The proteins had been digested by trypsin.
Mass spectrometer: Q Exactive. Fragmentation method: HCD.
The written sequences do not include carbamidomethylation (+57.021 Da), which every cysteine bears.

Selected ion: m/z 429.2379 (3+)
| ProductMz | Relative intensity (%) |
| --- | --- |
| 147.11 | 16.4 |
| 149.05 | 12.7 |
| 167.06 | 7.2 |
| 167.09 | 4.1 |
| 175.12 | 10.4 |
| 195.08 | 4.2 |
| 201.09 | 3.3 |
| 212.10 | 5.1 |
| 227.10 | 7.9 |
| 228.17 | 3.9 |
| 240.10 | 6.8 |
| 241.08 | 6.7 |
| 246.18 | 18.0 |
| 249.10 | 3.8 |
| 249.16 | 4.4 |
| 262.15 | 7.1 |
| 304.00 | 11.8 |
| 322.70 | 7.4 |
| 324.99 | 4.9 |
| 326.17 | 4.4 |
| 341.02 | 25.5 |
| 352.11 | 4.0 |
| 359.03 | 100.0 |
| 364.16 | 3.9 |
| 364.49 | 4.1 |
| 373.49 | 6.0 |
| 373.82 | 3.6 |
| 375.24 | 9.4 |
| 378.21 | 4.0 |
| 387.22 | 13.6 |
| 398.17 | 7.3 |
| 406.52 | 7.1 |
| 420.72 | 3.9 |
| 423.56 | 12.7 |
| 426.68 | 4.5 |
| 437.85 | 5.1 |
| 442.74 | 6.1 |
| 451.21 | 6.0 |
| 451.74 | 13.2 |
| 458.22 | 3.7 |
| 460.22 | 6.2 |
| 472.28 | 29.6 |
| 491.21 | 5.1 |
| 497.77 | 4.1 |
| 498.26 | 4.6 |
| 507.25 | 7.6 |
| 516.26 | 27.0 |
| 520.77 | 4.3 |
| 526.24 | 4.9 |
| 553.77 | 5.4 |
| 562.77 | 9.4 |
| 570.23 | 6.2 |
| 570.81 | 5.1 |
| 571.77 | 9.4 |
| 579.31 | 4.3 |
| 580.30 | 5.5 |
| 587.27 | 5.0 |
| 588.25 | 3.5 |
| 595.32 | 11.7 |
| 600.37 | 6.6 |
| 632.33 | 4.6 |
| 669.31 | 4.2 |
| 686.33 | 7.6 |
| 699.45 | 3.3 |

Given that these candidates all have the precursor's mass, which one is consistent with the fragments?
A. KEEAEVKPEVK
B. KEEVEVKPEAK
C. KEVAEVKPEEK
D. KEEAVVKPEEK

KEEAEVKPEVK, choice A.

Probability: 99%
Peak identities: y4 472.28, y2 246.18, y1 147.11, p-NH3+++ 423.56, b6 686.33, y5 600.37, b5-NH3 570.23, b5 587.27, internal PEV 326.17, b9++ 520.77, y10++ 579.31, b6-NH3 669.31, y2-H2O 228.17, b4 458.22, y6 699.45